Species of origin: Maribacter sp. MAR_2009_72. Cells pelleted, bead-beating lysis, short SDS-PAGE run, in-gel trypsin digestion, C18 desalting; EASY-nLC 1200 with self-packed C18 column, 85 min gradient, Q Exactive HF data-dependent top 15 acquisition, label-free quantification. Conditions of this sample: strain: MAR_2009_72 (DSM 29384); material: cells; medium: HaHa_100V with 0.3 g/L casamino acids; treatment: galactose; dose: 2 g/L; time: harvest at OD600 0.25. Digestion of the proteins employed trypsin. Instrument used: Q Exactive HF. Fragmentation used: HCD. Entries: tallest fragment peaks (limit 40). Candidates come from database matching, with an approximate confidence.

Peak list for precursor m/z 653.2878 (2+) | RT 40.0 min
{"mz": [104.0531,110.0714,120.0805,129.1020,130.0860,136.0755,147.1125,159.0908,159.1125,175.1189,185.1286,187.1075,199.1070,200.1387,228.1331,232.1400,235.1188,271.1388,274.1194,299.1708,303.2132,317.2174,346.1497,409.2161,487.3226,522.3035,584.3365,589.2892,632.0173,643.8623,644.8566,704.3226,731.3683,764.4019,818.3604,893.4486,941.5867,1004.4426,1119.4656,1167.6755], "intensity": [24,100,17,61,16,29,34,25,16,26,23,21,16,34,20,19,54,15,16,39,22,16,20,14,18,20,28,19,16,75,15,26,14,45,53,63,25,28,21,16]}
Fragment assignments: 175.12: y1+ | 232.14: y2+ | 589.29: y5+ | 704.32: y6+ | 818.36: y7+ | 1004.44: y8+ | 1119.47: y9+ | 187.11: b2+ | 159.11: a2+ | 159.09: Imm-W
Possible peptides:
1. VSDWNDDEIGR	0.99
PTMs: none
Monoisotopic mass: 1304.5633 Da
Error: -1.7 ppm
Share of listed intensity explained: 22%
Bonds covered: 7 of 10
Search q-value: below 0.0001
Measured neutral mass: 1304.561 Da